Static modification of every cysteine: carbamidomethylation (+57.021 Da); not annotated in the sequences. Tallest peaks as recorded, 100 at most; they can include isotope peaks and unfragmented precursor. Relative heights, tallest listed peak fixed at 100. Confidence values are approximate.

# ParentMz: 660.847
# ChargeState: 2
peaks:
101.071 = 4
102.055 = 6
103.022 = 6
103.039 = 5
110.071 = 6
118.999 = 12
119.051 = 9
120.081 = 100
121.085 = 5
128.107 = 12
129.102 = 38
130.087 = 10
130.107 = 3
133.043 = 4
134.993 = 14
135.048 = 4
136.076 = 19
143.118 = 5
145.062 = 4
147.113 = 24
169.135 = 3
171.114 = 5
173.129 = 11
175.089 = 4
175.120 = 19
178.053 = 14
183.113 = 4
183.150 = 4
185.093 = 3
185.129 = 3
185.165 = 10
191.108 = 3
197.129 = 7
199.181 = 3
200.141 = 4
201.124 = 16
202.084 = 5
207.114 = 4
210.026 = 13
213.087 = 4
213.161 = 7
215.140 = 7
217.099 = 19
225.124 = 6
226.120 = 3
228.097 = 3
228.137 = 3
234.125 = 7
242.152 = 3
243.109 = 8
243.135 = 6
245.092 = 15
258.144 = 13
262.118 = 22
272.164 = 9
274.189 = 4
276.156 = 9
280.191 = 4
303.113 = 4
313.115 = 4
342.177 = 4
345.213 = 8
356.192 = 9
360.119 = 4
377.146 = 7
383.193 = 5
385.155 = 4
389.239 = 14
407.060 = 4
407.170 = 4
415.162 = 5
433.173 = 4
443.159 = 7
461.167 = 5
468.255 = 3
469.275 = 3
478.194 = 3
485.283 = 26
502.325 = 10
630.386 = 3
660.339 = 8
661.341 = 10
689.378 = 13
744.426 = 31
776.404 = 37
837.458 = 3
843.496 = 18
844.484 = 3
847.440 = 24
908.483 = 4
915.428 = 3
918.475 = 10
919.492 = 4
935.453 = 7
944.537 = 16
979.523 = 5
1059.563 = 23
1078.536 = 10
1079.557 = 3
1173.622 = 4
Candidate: FNDTVNQLLEK [90%]
Modifications: none
Molecular formula: C58H93N15O20
Calculated mass: 1319.6721 Da
Cleavages seen: 10 of 10
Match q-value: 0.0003
Species: Saccharomyces cerevisiae
Precursor neutral mass: 1319.679 Da
Order not fixed by the main ion series: none
What each peak is:
101.071 imm. Q
102.055 imm. E
120.081 imm. F
121.085 imm. F 13C
129.102 y1-H2O
130.087 y1-NH3
130.107 y1-H2O 13C
147.113 y1
234.125 a2
245.092 b2-NH3
258.144 y2-H2O
262.118 b2
276.156 y2
342.177 internal VNQ
356.192 internal NQL
360.119 b3-NH3
377.146 b3
389.239 y3
461.167 b4-NH3
469.275 internal NQLL
478.194 b4
502.325 y4
630.386 y5
744.426 y6
843.496 y7
915.428 b8-NH3
944.537 y8
1059.563 y9
1173.622 y10

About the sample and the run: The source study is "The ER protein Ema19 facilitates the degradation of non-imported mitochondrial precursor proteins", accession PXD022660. The study covers Chlamydomonas reinhardtii and Saccharomyces cerevisiae. Experimental condition: material: cell lysate; medium: full medium with 2% glucose; extract: GFP-Trap co-immunoprecipitation, on-bead tryptic digest. Cleaved with trypsin. MS used: Q Exactive HF. The software merged each recognised isotope cluster into one peak at charge 1.